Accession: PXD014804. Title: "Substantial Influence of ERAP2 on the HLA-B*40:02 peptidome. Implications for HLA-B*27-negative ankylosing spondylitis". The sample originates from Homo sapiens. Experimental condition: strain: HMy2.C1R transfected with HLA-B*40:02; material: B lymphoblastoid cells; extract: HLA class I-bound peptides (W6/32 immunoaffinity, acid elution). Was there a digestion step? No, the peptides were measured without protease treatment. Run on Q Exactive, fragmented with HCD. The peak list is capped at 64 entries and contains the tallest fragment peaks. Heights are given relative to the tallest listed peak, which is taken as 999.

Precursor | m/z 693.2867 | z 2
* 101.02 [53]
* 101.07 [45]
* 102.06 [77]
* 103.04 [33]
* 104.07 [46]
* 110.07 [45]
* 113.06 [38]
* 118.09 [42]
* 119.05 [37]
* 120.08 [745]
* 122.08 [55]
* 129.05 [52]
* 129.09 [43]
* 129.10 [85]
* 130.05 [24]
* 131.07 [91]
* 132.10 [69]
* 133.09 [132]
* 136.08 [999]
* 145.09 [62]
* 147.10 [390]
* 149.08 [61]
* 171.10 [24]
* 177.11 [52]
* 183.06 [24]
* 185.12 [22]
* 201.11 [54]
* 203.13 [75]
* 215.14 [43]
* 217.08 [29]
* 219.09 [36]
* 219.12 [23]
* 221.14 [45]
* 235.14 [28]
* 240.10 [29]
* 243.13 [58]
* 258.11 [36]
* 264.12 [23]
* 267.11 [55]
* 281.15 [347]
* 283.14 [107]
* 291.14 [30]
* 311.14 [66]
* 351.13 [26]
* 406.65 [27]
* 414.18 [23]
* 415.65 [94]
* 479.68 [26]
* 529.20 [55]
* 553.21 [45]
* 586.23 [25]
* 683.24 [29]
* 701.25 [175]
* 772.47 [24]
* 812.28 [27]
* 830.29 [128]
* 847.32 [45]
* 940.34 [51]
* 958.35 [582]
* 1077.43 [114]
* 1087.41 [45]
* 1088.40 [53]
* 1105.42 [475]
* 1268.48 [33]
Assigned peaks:
ion	m/z
Q immonium	101.07
E immonium	102.06
H immonium	110.07
y1	118.09
F immonium	120.08
Y immonium	136.08
internal-EQ-18	240.10
internal-EQ	258.11
b2	267.11
y2	281.15
internal-FY-28	283.14
internal-FY	311.14
b6^2	351.13
b7-18^2	406.65
b3	414.18
b7^2	415.65
b8^2	479.68
b4	529.20
b9^2	553.21
b5	586.23
b6-18	683.24
b6	701.25
b7-18	812.28
b7	830.29
b8-18	940.34
b8	958.35
a9	1077.43
b9-18	1087.41
b9-17	1088.40
b9	1105.42
b10	1268.48
Call: HEFDGDEQFYV
Conf.: firm
PTMs: none
Theoretical neutral mass: 1384.5572 Da
Mass error: +1.2 ppm
Bonds covered: 9 of 10
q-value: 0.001
Protein: HLA class II histocompatibility antigen, DQ alpha 1 chain (HLA-DQA1, P01909)
Protein positions: 50-60
Observed mass: 1384.559 Da
Order taken from the database: H1-E2